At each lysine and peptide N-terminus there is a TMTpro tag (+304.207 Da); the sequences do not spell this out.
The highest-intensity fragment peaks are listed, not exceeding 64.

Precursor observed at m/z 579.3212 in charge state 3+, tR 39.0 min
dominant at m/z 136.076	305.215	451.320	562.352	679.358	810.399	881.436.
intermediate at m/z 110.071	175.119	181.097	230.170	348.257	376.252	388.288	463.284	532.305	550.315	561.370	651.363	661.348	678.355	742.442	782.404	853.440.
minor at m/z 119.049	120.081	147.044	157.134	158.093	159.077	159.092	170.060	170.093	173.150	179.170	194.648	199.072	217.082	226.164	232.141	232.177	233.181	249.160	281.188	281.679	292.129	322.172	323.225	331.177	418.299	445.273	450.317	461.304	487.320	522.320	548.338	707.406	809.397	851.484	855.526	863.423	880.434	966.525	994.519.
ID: ASSEMALYQK [secure, 99%]
Modifications: only the fixed ones
Molecular formula: C64[13C]14H128N14[15N]4O23S
Calculated monoisotopic mass: 1734.9472 Da
Error: -3.1 ppm
Intensity explained: 78%
Backbone bonds with an ion: 8 of 9
From protein: Mitochondrial inner membrane protein OXA1L (OXA1L, Q15070)
Protein positions: 198-207
Organism: Homo sapiens
Stretches of unproven order: Y8-Q9
Assignments: immonium Y 136.076, int(SE-18) 199.072, int(SE) 217.082, y1^2+ 226.164, y2-17^2+ 281.679, int(YQ) 292.129, intact tag 305.215, a1 348.257, b1 376.252, b2-18 445.273, y1 451.320, b2 463.284, a3 522.320, b3-18 532.305, b3 550.315, y2-18 561.370, y2-17 562.352, a4 651.363, b4-18 661.348, b4 679.358, y3 742.442, a5 782.404, b5 810.399, a6 853.440, y4 855.526, b6-18 863.423, b6 881.436, a7 966.525, b7 994.519

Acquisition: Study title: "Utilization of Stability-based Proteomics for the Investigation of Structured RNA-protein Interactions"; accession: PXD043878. The biological source of the sample is Homo sapiens. Experimental condition: strain: LNCaP; material: nuclear lysate. Digest: trypsin. How were the spectra acquired? On Orbitrap Exploris 480, using HCD.